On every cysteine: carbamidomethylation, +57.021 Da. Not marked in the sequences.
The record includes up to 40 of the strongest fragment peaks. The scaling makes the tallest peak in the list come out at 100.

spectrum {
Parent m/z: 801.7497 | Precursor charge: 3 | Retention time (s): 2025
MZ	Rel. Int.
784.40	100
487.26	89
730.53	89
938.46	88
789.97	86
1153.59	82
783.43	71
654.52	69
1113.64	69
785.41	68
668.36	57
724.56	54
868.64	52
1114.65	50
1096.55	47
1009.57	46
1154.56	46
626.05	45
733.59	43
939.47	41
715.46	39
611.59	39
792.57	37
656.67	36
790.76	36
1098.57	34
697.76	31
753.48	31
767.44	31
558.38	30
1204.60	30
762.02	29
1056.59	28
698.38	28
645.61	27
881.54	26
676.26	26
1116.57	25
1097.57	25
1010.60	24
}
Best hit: RLFPAAELSAGHGSAGGGVGPNAGPR (99%)
Mods: none | Formula: C103H163N35O32 | Precursor error: +2.9 ppm | Explained intensity: 52% | Bond coverage: 10 of 25 | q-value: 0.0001 | Measured neutral mass: 2402.227 Da | Order taken from the database: R1-L8, S9-A10, G20-R26
What each peak is: b12 2+ = 626.05, b13-H2O 2+ or y15 2+ = 645.61, b13 2+ = 654.52, y7 = 668.36, b14 2+ = 697.76, b15 2+ = 733.59, y18 2+ = 753.48, b16 2+ = 762.02, y8 = 767.44, b19 2+ = 868.64, y10 or b8-NH3 = 881.54, y11 = 938.46, y11 isotope = 939.47, y12 = 1009.57, y12 isotope = 1010.60, b10 = 1056.59, y13 = 1096.55, y13 isotope = 1097.57, b11 = 1113.64, b11 isotope = 1114.65, y14 = 1153.59, y14 isotope = 1154.56

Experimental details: Origin (species): Chlamydomonas reinhardtii. Conditions of this sample: run type: fraction series; material: whole cells; fraction: 50. Digestion protease: trypsin. Ion dissociation was performed by CID. Fragment masses are of low resolution, good to about 0.5 m/z.